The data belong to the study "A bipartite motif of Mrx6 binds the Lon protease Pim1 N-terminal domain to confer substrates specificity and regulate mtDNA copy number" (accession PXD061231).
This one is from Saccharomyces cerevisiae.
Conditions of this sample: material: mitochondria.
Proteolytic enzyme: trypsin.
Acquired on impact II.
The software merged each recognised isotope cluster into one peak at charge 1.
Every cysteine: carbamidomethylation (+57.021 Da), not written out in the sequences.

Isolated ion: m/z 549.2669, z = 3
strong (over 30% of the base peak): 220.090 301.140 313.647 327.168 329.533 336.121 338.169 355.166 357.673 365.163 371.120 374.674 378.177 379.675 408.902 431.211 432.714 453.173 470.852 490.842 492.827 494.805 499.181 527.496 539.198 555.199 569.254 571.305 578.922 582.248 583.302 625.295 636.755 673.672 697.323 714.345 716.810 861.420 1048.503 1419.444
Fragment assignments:
861.420 → y7
431.211 → y7++
714.345 → b7
625.295 → b6-H2O
697.323 → b7-NH3
Proposed sequence: VVTNDNAAPEQM[+15.9949]VNK (confidence 60%)